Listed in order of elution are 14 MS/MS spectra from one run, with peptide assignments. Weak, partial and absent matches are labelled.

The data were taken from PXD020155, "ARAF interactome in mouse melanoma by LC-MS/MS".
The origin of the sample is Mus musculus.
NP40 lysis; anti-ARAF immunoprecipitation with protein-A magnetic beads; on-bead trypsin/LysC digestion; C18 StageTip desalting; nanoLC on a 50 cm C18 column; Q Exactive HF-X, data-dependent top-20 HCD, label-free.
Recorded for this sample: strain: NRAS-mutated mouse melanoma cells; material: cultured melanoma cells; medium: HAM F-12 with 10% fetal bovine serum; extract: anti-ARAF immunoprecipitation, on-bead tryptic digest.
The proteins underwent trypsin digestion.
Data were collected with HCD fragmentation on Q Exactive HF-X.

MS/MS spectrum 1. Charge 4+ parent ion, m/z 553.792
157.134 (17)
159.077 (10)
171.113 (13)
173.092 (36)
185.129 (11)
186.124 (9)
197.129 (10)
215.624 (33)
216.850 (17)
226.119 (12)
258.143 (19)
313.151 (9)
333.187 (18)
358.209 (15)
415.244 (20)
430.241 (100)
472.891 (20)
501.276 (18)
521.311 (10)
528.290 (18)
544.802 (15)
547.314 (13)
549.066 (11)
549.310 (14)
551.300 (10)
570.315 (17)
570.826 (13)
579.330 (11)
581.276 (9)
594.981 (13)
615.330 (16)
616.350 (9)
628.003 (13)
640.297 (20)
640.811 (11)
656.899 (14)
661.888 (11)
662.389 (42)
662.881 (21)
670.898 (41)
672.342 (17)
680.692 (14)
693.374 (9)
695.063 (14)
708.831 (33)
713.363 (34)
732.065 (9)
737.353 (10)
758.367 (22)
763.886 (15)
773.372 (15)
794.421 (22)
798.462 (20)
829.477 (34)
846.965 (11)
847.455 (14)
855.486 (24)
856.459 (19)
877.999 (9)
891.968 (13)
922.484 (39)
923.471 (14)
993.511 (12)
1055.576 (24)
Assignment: TASAVAGKTPDASPEPKDQTLK
Estimated probability: 90%
Mods: none; Bond coverage: 8 of 21
Fragment ions: y7 = 829.477; y7^2 = 415.244; y9 +PE = 1055.576; y9^2 = 528.290; y13^2 = 713.363; y14^2 +T = 763.886; y16^2 +GK = 856.459; y17^2 +A = 891.968; y17^3 = 594.981; y18^3 +V = 628.003; y20^3 +SA = 680.692; b2 +TA = 173.092; y6-NH3^2 = 358.209; y16-H2O^2 = 847.455; b4-H2O = 313.151; internal SAV = 258.143

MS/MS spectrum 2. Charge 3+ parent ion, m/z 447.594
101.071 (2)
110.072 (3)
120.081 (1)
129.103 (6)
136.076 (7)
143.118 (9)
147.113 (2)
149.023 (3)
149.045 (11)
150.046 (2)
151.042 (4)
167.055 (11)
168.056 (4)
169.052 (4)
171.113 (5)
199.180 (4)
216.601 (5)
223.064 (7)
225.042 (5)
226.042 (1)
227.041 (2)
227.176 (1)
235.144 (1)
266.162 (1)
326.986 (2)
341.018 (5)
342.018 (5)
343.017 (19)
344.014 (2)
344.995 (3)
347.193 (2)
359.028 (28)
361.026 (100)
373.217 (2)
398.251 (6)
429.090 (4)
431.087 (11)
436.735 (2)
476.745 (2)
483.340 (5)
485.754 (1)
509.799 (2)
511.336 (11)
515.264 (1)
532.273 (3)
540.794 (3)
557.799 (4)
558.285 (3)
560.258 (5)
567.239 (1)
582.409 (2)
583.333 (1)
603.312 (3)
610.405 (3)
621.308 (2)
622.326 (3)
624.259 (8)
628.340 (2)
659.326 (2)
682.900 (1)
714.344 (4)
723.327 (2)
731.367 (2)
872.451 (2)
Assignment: RLQLVQAGQAEK
Estimated probability: 90%
Mods: none; Bond coverage: 7 of 11
Fragment ions: y1 +K = 147.113; y3 +AE = 347.193; y5 +GQ = 532.273; y6 +A = 603.312; y7 +Q = 731.367; b3 +RLQ = 398.251; b4 +L = 511.336; b5 +V = 610.405; y1-H2O = 129.103; y7-NH3 = 714.344; a4 = 483.340; a5 = 582.409; imm Q = 101.071

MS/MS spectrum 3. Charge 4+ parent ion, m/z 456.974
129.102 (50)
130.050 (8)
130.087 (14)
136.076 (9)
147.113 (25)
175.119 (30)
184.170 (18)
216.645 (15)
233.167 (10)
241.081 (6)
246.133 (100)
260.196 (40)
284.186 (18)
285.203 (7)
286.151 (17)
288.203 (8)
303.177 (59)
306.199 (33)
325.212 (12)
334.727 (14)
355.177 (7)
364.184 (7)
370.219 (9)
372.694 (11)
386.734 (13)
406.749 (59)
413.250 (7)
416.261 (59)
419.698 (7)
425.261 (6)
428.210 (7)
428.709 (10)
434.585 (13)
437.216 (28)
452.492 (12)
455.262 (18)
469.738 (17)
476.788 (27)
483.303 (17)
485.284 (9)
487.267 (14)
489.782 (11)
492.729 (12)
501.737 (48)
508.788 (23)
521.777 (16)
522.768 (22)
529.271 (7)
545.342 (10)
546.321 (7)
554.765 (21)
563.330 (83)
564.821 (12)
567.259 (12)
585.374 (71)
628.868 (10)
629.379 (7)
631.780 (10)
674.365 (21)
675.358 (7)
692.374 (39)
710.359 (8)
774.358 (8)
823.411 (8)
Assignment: RKPM[+15.9949]SQEEMEFIQR
Estimated probability: 99%
Mods: oxidation on M4; Bond coverage: 9 of 13
Fragment ions: y1 +R = 175.119; y2 +Q = 303.177; y3 +I = 416.261; y4 +F = 563.330; y5 +E = 692.374; y6 +M = 823.411; b2 +RK = 285.203; b6^2 = 372.694; b7^2 +E = 437.216; b8^2 +E = 501.737; b9^2 +M = 567.259; b10^2 +E = 631.780; y2-NH3 = 286.151; y5-H2O = 674.365; b6-NH3^2 = 364.184; b7-H2O^2 = 428.210; b8-H2O^2 = 492.729

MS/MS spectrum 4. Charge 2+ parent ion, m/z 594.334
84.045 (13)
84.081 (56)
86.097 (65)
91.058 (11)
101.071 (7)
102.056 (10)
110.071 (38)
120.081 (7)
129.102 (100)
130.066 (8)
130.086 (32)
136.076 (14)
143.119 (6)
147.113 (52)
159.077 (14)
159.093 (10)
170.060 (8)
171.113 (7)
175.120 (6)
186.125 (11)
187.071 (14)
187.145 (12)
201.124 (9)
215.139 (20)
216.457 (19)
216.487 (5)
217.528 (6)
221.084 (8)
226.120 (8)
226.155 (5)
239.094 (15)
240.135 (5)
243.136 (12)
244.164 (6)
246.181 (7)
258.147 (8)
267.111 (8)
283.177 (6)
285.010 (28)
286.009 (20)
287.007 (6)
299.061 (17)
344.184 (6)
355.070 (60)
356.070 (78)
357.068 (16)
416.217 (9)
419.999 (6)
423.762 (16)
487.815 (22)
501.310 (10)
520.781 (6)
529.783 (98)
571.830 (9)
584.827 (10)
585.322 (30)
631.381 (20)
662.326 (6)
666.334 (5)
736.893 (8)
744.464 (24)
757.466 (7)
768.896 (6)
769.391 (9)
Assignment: GESGILGKEGLK
Estimated probability: 90%
Mods: none; Bond coverage: 4 of 11
Fragment ions: y1 +K = 147.113; y6 = 631.381; y7 +L = 744.464; y10^2 +SGI = 501.310; b2 +GE = 187.071; y1-H2O = 129.102; y1-NH3 = 130.086; a2 = 159.077; precursor-H2O^2 = 585.322; internal SGI-H2O = 240.135; internal SGI = 258.147; imm E-H2O = 84.045; imm K-NH3 = 84.081; imm L/I = 86.097; imm E = 102.056

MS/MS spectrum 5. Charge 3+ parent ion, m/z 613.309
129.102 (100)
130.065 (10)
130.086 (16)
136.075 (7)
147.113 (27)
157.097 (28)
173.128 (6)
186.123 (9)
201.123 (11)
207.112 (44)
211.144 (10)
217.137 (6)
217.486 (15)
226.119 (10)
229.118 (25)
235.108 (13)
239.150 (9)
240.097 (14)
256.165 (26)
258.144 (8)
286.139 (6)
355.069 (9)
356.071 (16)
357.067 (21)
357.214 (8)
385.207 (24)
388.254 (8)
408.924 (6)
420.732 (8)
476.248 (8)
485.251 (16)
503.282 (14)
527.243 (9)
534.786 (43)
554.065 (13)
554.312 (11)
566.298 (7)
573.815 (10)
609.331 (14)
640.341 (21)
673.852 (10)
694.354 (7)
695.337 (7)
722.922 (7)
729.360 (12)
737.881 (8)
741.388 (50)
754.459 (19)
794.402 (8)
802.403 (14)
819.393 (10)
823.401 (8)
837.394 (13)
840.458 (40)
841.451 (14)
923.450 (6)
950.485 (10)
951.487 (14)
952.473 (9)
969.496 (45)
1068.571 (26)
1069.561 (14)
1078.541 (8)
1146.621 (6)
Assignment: SFEQEASASFPEKKPR
Estimated probability: 90%
Mods: none; Bond coverage: 6 of 15
Fragment ions: y6 = 754.459; y10 = 1146.621; y10^2 = 573.815; y11^2 +A = 609.331; y12^2 +E = 673.852; y13^2 +Q = 737.881; y14^2 +E = 802.403; b2 +SF = 235.108; y13-NH3^2 = 729.360; b15-H2O^2 = 823.401; a2 = 207.112
Looks chimeric with: GVVEVTHDLQK (2+), giving y1 = 147.113; b2 = 157.097; b3 = 256.165; b4 = 385.207; y3 = 388.254; y4 = 503.282; y5 = 640.341; y6 = 741.388; y7 = 840.458; b9 = 950.485; y8 = 969.496; b10 = 1078.541

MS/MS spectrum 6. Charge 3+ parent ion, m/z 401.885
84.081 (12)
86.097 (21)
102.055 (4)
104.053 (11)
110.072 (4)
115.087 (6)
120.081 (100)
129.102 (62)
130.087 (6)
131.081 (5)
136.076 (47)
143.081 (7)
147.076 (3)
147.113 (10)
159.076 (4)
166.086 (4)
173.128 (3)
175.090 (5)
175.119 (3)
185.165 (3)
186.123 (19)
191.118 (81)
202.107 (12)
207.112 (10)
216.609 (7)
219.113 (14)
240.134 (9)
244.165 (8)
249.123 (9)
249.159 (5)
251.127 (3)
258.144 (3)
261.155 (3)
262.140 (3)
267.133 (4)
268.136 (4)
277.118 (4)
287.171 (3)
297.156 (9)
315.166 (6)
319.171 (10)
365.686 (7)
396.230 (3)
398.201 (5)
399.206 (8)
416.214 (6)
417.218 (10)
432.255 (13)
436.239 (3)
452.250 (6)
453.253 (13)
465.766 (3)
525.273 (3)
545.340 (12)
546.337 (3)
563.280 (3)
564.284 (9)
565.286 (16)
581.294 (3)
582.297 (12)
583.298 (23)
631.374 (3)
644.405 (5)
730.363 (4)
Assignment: MAAADIEKINK
Estimated probability: 90%
Mods: none; Bond coverage: 4 of 10
Fragment ions: y1 +K = 147.113; y2 +N = 261.155; y2^2 = 131.081; y5 +EKI = 631.374; y8^2 +ADI = 465.766; y1-H2O = 129.102; y1-NH3 = 130.087; a2 = 175.090; imm K-NH3 = 84.081; imm L/I = 86.097; imm E = 102.055; imm M = 104.053

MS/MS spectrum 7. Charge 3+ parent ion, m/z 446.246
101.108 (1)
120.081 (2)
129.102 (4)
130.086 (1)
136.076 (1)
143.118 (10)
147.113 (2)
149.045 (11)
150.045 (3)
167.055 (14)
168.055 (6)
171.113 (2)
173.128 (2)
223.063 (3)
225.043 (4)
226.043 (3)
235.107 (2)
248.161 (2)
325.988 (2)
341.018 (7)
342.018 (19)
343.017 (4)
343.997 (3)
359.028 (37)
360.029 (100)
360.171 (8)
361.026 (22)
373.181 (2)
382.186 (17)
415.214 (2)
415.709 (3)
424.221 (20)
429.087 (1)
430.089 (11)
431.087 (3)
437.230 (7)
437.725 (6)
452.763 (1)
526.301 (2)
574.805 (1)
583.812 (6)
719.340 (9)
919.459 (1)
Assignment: GLDFSDRIGKTK
Estimated probability: 90%
Mods: none; Bond coverage: 5 of 11
Fragment ions: y1 +K = 147.113; y2 +T = 248.161; y8^2 = 452.763; y9^2 +F = 526.301; y10^2 +D = 583.812; b2 +GL = 171.113; y1-H2O = 129.102; y1-NH3 = 130.086; y10-H2O^2 = 574.805; a2 = 143.118; imm K = 101.108; imm F = 120.081

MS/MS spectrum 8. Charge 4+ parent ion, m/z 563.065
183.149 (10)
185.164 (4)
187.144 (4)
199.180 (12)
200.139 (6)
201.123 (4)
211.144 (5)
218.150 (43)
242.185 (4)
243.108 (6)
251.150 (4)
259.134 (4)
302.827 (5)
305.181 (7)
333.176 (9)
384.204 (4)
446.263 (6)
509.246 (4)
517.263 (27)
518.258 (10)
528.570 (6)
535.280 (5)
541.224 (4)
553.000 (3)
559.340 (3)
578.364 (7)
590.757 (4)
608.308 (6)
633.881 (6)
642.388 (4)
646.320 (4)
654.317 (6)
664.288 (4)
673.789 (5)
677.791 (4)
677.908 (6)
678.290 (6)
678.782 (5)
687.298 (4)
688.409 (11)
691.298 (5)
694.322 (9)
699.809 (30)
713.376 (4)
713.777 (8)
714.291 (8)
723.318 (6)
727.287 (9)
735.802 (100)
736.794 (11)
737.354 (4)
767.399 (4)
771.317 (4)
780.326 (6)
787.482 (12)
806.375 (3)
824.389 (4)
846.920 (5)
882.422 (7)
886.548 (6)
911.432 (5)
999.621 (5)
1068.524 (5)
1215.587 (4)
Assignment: VGHGGTLDSAAQGVLVVGIGRGTK
Estimated probability: 90%
Mods: none; Bond coverage: 11 of 23
Fragment ions: y3 +GTK = 305.181; y7 = 688.409; y8 +V = 787.482; y9 +V = 886.548; y10 +L = 999.621; y12^2 +GV = 578.364; y13^2 +Q = 642.388; y14^2 +A = 677.908; b6 = 509.246; b8 +LD = 737.354; b9 +S = 824.389; y13-NH3^2 = 633.881; b9-H2O = 806.375
Looks chimeric with: LLKPTWVNHNGKPIFSVDIHPDGTK (5+), giving y5 = 517.263; y6 = 654.317; y7 = 767.399; y10 = 1068.524

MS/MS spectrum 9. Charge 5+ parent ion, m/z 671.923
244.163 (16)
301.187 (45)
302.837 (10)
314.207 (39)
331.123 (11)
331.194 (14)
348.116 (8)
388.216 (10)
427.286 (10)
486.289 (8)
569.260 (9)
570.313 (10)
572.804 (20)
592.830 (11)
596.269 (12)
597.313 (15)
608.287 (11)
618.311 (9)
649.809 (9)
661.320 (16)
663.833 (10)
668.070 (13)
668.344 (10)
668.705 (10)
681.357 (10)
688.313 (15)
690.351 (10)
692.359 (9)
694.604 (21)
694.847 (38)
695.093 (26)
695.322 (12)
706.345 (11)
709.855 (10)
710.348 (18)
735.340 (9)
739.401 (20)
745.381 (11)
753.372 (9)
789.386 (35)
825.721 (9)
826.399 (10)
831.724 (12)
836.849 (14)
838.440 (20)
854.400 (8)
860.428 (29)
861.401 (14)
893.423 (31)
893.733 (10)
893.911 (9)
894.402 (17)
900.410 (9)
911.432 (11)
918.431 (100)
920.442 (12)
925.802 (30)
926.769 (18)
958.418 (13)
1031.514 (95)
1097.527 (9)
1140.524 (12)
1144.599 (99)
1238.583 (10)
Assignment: SQDSYPVSPRPFSSPSMSPSHGMSIHSLAPGK
Estimated probability: 60%
Fragment ions: y3 +PGK = 301.187; y14^2 = 709.855; y15^2 +S = 753.372; y25^3 = 860.428; y27^3 +PV = 925.802; b3 +SQD = 331.123; y7-NH3 = 692.359
Looks chimeric with: TVIIEQSWGSPK (2+), giving y2 = 244.163; b3 = 314.207; y3 = 331.194; y4 = 388.216; y7 = 789.386; y8 = 918.431; y9 = 1031.514; y10 = 1144.599

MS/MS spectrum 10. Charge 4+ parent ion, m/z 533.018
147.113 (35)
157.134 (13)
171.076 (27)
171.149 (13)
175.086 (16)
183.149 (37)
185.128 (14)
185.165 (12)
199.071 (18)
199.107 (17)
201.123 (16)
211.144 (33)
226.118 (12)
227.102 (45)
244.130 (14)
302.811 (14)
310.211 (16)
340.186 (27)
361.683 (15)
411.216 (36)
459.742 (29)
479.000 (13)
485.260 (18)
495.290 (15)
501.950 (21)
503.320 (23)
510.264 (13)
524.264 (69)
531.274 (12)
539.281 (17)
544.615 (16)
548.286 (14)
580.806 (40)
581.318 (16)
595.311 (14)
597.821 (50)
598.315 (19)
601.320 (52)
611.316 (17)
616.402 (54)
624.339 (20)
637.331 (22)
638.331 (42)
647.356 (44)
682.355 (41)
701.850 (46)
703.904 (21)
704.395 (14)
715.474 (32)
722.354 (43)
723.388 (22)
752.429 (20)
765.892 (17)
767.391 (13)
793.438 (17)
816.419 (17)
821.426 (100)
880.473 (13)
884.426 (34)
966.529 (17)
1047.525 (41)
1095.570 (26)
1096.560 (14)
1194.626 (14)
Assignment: [-17.0265]-QSEGLTKEYDRLLEEHAK
Estimated probability: 90%
Mods: cyclisation to pyroglutamate on the N-terminus; Bond coverage: 7 of 17
Fragment ions: y1 +K = 147.113; y10^2 = 637.331; y11^2 +E = 701.850; y12^2 +K = 765.892; y13^2 +T = 816.419; y13^3 = 544.615; y15^3 +GL = 601.320; b2 +[-17.0265]-QS = 199.071; y2-NH3 = 201.123; a2 = 171.076

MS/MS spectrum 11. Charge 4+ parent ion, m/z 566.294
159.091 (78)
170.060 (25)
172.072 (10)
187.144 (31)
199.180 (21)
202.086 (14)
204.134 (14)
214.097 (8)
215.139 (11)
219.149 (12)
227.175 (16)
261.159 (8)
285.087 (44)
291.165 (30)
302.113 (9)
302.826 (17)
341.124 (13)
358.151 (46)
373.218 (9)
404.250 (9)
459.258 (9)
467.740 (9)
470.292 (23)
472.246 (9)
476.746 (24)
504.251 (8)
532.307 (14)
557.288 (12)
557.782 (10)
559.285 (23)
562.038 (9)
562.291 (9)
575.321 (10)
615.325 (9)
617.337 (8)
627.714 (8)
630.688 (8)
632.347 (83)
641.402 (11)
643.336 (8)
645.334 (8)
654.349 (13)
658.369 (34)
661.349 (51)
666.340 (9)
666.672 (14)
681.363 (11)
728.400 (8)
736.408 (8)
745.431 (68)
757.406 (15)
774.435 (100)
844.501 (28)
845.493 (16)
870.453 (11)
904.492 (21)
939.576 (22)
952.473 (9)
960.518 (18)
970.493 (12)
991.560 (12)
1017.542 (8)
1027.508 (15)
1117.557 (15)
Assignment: WDPARLNESTTFVLGSRANK
Estimated probability: 90%
Mods: none; Bond coverage: 7 of 19
Fragment ions: y2 +NK = 261.159; y5 +SRA = 575.321; y6 +G = 632.347; y7 +L = 745.431; y7^2 = 373.218; y8 +V = 844.501; y9 +F = 991.560; y18^3 = 654.349; b2 +WD = 302.113; y6-NH3 = 615.325; y7-NH3 = 728.400; precursor-NH3^4 = 562.038; internal PARLNE = 681.363; imm W = 159.091; precursor-NH3^4 isotope = 562.291

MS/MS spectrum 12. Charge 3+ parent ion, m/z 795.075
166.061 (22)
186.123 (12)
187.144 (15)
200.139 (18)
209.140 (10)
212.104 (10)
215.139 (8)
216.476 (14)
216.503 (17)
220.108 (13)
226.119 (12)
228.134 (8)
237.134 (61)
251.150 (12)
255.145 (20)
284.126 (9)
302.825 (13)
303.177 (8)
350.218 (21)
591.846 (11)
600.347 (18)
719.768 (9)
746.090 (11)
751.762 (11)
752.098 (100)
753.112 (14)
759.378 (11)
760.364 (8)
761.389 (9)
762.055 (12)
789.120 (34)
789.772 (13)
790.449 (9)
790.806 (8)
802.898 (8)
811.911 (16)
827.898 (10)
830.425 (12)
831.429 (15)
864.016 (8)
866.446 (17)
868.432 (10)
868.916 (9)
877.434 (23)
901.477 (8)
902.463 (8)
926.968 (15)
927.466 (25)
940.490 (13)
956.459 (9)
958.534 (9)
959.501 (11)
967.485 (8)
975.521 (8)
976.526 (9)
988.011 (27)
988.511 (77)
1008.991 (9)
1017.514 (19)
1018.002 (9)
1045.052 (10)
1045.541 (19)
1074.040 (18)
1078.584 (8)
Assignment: VHLTENGLRTDIGDTMVYLVH
Estimated probability: 90%
Mods: none; Bond coverage: 8 of 20
Fragment ions: y2 +VH = 255.145; y6 = 761.389; y16^2 = 902.463; y18^2 +TE = 1017.514; y19^2 +L = 1074.040; y20^3 +H = 762.055; b2 +VH = 237.134; b3 +L = 350.218; b15^2 = 811.911; b16^2 +M = 877.434; b17^2 +V = 926.968; y18-NH3^2 = 1008.991; b15-H2O^2 = 802.898; b16-H2O^2 = 868.432; b16-NH3^2 = 868.916; a2 = 209.140; b17^2 isotope = 927.466

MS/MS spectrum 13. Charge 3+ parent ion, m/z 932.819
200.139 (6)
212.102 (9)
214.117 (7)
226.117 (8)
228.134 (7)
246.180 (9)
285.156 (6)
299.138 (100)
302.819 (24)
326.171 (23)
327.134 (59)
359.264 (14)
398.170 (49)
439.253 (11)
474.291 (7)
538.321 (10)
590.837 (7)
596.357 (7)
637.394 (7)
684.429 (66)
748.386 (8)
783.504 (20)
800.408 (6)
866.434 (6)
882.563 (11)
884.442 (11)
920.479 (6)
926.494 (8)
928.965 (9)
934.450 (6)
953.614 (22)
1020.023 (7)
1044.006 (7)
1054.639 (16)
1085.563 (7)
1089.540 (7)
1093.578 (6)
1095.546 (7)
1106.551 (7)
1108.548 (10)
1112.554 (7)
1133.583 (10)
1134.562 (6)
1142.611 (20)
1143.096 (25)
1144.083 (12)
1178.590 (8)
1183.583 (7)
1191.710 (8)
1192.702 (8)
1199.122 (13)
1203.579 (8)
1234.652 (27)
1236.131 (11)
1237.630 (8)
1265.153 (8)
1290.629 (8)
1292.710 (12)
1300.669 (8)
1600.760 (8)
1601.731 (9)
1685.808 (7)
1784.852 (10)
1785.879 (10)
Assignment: YYALCGFGGVLSCGLTHTAVVPLDLVK
Estimated probability: 90%
Mods: none; Bond coverage: 11 of 26
Fragment ions: y2 +VK = 246.180; y3 +L = 359.264; y4 +D = 474.291; y6 +PL = 684.429; y7 +V = 783.504; y8 +V = 882.563; y9 +A = 953.614; y10 +T = 1054.639; y11 +H = 1191.710; y11^2 = 596.357; b2 +YY = 327.134; b3 +A = 398.170; a2 = 299.138; internal GGV = 214.117; internal PLD = 326.171; internal PLDL = 439.253; internal PLDLV = 538.321

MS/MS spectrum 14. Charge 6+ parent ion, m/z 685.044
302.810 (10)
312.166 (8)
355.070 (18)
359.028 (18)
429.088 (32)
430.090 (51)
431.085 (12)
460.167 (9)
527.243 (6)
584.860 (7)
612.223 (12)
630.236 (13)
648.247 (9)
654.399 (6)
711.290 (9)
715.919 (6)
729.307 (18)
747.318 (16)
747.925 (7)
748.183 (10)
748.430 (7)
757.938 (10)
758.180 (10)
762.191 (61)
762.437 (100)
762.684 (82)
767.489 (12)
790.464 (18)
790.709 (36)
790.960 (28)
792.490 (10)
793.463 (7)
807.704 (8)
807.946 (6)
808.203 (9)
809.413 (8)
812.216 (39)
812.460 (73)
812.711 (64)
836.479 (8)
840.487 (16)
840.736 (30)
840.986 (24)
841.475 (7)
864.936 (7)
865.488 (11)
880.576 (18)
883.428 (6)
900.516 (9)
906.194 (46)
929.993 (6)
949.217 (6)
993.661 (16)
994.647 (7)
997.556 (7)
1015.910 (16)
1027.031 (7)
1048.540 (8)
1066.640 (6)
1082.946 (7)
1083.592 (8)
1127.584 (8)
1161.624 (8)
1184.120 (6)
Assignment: ASDADSTVLSIGGSKPEDMLWFHRALTLLIILRHLTK
Estimated probability: 90%
Mods: none; Bond coverage: 10 of 36
Fragment ions: y5 = 654.399; y6 +L = 767.489; y7 +I = 880.576; y8 +I = 993.661; y19^3 = 792.490; y22^3 +PED = 906.194; y26^3 = 1015.910; b5 = 460.167; b7 +ST = 648.247; b8 +V = 747.318; b7-H2O = 630.236; b8-H2O = 729.307